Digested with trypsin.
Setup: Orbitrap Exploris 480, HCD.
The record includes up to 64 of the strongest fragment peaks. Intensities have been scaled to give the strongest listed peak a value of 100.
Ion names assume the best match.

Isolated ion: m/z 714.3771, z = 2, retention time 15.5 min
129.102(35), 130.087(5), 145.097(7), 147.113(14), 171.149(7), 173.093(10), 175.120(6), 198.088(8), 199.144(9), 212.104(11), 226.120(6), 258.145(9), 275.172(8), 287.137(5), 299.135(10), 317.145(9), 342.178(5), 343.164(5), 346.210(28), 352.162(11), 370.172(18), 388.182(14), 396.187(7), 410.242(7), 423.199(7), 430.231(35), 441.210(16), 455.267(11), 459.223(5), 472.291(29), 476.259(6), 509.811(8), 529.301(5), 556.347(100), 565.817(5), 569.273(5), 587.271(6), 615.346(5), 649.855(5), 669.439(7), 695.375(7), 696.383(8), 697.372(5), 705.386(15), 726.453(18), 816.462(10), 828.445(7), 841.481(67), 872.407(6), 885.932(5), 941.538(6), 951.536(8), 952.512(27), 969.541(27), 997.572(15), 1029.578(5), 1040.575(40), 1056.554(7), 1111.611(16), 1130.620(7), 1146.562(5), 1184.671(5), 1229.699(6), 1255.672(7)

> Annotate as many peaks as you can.
y1-18 = 129.102; y1-17 = 130.087; a2 = 145.097; y1 = 147.113; b2 = 173.093; b3-18 = 212.104; y2-17 = 258.145; y2 = 275.172; int(GSAA) = 287.137; b4-18 = 299.135; b4 = 317.145; y3 = 346.210; b5-18 = 370.172; b5 = 388.182; int(PIAQ) = 410.242; b6-18 = 441.210; b6 = 459.223; y5 = 556.347; b7-18 = 569.273; y6 = 669.439; y7 = 726.453; y8 = 841.481; b10 = 872.407; y9-17 = 952.512; y9 = 969.541; y10 = 1040.575; y11 = 1111.611; y13 = 1255.672

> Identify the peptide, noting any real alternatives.
ATGSAAQN(deam)GIPIAQK (0.99)

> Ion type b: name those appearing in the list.
b2, b4, b5, b6 and b10.

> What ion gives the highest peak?
m/z 556.347 is y5: the last 5 residues (PIAQK), charge 1+.